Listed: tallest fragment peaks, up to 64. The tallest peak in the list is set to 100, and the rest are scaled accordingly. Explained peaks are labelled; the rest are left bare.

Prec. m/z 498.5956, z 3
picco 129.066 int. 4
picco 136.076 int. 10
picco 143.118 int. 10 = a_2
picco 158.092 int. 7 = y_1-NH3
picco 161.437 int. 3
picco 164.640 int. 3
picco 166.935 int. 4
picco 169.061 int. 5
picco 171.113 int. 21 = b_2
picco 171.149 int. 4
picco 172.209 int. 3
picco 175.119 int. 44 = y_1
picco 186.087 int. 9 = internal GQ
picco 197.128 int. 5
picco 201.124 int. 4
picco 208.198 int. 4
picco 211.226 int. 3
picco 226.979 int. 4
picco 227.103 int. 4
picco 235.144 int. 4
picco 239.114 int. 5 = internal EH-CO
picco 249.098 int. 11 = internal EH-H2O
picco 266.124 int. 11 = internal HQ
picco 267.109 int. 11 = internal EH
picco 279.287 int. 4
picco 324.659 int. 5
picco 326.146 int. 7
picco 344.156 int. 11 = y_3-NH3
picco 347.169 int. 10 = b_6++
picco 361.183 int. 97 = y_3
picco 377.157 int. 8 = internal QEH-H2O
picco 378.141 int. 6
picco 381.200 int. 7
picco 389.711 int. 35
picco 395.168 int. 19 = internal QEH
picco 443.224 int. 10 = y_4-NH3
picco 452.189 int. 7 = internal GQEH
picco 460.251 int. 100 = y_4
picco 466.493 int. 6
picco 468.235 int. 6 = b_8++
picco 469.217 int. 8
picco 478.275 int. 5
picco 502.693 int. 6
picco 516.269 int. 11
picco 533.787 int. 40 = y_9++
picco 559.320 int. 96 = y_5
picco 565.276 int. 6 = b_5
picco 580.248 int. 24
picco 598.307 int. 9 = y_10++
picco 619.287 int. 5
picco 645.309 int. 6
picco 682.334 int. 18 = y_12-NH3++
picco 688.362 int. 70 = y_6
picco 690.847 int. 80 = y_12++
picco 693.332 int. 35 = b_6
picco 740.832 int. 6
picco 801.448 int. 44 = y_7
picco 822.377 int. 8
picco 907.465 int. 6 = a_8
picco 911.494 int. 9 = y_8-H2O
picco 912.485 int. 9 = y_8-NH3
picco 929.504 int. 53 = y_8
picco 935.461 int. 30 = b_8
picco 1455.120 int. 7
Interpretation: LGQEHQIEVVGER - secure
Monoisotopic mass: 1492.7634 Da
Explained intensity: 80%
Bonds covered: 11 of 12
Protein: Ketol-acid reductoisomerase (NADP(+)) (ilvC, A0A2K8UEJ0)
Location: 309-321
Measured neutral mass: 1492.765 Da

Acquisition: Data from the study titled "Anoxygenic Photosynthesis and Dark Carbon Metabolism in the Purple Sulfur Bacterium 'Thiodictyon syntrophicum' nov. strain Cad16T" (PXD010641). In terms of species, the sample is from Candidatus Thiodictyon syntrophicum str. Cad16. Cell pellets lysed in sodium deoxycholate, sonicated, digested with iST kit; nanoLC C18 column, Q Exactive DDA, label-free quantification with MaxQuant. Conditions of this sample: strain: Cad16T; genome: GCA_002813775.1; material: cells from in situ dialysis bag culture; medium: autotrophic Pfennig's medium II; setting: Lake Cadagno chemocline, in situ. Cleaved with trypsin. Spectra were acquired by HCD fragmentation; the instrument was Q Exactive.